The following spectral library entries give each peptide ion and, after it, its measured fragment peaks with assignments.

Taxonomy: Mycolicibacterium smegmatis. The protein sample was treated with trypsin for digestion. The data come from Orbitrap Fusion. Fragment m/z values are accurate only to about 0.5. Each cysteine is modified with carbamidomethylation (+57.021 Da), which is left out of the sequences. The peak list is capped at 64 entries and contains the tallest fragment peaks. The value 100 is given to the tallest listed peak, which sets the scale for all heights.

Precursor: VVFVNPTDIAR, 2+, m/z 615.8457
(120.20 21%) [imm F]
(129.14 45%)
(130.10 15%)
(136.13 26%)
(141.11 13%)
(155.05 9%)
(171.17 81%) [a2]
(183.13 13%)
(185.20 19%)
(197.21 13%)
(198.23 9%)
(199.15 100%) [b2]
(211.12 14%)
(213.22 17%)
(214.12 10%)
(215.19 16%)
(219.20 59%)
(225.16 9%)
(237.16 9%)
(241.70 44%)
(243.02 9%)
(246.15 10%) [y2]
(247.13 30%)
(268.16 11%)
(273.16 21%)
(301.26 22%)
(336.95 14%) [y6++]
(346.23 52%) [b3]
(356.04 13%)
(359.21 22%) [y3]
(361.24 23%)
(393.68 15%) [y7++]
(415.20 12%)
(441.83 13%)
(443.31 10%) [y8++]
(449.34 10%)
(474.16 15%) [y4]
(483.28 31%)
(521.31 14%)
(533.49 11%)
(540.49 62%)
(598.19 9%)
(606.57 15%)
(609.45 13%)
(618.26 13%)
(653.43 37%)
(654.55 14%)
(673.31 18%)
(700.40 13%)
(701.39 10%)
(716.49 18%)
(766.49 18%)
(769.45 18%) [y7-NH3]
(771.45 12%)
(773.07 12%)
(885.54 65%) [y8]
(886.54 16%) [y8 iso1]
(895.44 10%)
(896.52 12%)
(952.34 16%)
(1032.56 84%) [y9]
(1033.44 21%) [y9 iso1]
(1081.46 39%)
(1194.57 14%)
Confidence: secure, 99%

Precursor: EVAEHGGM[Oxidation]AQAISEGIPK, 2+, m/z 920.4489
(129.10 13%) [y1-H2O]
(130.02 3%)
(147.13 11%) [y1]
(175.13 6%)
(201.17 8%) [a2]
(217.23 4%)
(226.19 19%) [y2-H2O]
(227.21 7%)
(229.28 3%) [b2]
(244.22 100%) [y2]
(245.20 8%)
(254.20 4%)
(274.15 9%)
(333.28 3%)
(338.17 3%)
(357.23 3%) [y3]
(387.27 4%)
(414.32 9%) [y4]
(458.43 4%)
(459.32 3%)
(486.27 3%)
(509.28 5%)
(517.42 4%)
(532.31 4%)
(538.29 5%) [a5]
(540.47 5%)
(548.19 5%) [b5-H2O]
(549.29 10%) [b11++ or b5-NH3]
(566.26 6%) [b5]
(605.46 5%)
(623.30 5%) [b6]
(630.34 10%) [y6]
(661.14 14%)
(662.25 4%)
(674.43 8%)
(675.39 3%)
(706.38 9%) [y14++]
(730.33 3%)
(733.52 4%)
(734.94 5%)
(770.54 20%)
(771.46 3%)
(806.53 6%) [y16++]
(814.43 5%) [y8]
(816.56 12%)
(827.33 4%) [b8]
(879.56 5%)
(888.62 14%)
(898.43 4%) [b9]
(911.68 7%) [p-H2O++]
(1013.72 4%) [y10]
(1024.62 12%)
(1025.54 5%)
(1026.36 5%) [b10]
(1034.49 3%)
(1071.71 16%)
(1079.48 4%) [b11-H2O]
(1097.53 9%) [b11]
(1104.52 3%)
(1146.58 4%)
(1192.56 3%) [b12-H2O]
(1210.63 16%) [b12]
(1211.70 5%) [b12 iso1]
(1274.73 4%) [y13]
Confidence: secure, 99%